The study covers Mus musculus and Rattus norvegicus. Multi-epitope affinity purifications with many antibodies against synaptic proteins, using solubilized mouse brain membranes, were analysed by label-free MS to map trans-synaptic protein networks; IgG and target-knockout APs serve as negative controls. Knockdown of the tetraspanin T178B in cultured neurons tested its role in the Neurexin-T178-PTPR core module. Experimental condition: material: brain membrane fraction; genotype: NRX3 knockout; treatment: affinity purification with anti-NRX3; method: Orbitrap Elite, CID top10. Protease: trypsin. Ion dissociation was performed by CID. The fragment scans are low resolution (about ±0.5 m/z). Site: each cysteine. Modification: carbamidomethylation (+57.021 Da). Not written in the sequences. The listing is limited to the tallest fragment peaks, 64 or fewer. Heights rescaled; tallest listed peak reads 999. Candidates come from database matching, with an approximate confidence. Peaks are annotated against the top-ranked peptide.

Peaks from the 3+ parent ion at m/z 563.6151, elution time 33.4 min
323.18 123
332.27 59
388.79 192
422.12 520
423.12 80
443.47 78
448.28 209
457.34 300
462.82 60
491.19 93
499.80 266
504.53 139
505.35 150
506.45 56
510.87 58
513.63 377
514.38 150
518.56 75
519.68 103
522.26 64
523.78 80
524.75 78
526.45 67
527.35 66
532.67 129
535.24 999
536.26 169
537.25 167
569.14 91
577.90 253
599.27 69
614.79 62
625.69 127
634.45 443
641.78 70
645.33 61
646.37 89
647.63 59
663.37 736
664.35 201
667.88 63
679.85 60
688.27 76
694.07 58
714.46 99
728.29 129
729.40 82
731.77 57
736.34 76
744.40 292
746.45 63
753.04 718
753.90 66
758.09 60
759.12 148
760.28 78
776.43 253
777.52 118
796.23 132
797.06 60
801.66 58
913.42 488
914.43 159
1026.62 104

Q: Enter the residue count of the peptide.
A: The peptide has 14 residues.

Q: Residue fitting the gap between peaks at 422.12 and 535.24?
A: Between the peaks lies a gap of 113.12, matching leucine or isoleucine (L/I), for which the residue mass is 113.08.

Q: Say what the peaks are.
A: {"y3": 422.12, "y4": 535.24, "y5": 663.37, "y5^2": 332.27, "y6": 776.43, "y6^2": 388.79, "y11^2": 688.27, "y12^2": 753.04, "b5": 599.27, "b6": 728.29, "b8": 913.42, "b8^2": 457.34, "b9": 1026.62, "b9^2": 513.63, "b10^2": 577.90, "b11^2": 634.45, "b12^2": 714.46, "b13^2": 758.09, "y5-H2O": 645.33, "y5-NH3": 646.37, "b8-H2O^2": 448.28, "y3 13C": 423.12, "y4 13C": 536.26, "y5 13C": 664.35, "y6 13C": 777.52, "b8 13C": 914.43}

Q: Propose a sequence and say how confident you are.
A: AIEREEGQLQLCSR
Assignment confidence: 0.99
Alternative assignments: -

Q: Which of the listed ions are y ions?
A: y3, y4, y5, y6, y11 and y12.

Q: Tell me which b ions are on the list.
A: b5, b6, b8, b9, b10, b11, b12 and b13.